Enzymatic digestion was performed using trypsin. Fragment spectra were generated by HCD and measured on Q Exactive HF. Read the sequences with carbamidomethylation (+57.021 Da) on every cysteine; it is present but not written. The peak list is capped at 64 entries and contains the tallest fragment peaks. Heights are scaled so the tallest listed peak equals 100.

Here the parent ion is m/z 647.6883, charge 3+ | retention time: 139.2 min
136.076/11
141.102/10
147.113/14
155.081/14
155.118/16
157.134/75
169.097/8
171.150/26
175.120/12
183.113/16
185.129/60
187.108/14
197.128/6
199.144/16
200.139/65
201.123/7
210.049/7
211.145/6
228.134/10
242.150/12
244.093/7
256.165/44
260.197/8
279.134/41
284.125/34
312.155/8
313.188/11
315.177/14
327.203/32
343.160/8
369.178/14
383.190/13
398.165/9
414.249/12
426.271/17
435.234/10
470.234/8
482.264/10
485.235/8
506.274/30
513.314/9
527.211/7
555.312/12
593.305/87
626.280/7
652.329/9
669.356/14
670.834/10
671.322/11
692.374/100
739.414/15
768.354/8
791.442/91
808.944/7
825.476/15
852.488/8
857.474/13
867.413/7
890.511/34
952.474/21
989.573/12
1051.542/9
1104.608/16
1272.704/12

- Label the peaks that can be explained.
  y2 +PY at 279.134, y3 +R at 435.234, y4 +A at 506.274, y5 +S at 593.305, y6 +V at 692.374, y7 +V at 791.442, y8 +V at 890.511, y9 +V at 989.573, y10 +D at 1104.608, y12 +PA at 1272.704, b2 +AI at 185.129, b3 +A at 256.165, b4 +A at 327.203, b5 +V at 426.271, b6 +E at 555.312, b7 +N at 669.356, b10 +PAD at 952.474, b11 +V at 1051.542, b7-NH3 at 652.329, a2 at 157.134, PA-CO internal at 141.102, PA internal at 169.097, VV-CO internal at 171.150, VS internal at 187.108, VV internal at 199.144, AAV internal at 242.150, EN internal at 244.093, PAD internal at 284.125, SAR internal at 315.177, VEN internal at 343.160, PADV internal at 383.190, NPAD internal at 398.165, VSAR internal at 414.249, PADVV internal at 482.264, immonium Y at 136.076

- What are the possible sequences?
  * AIAAVENPADVVVVSARPY, 99%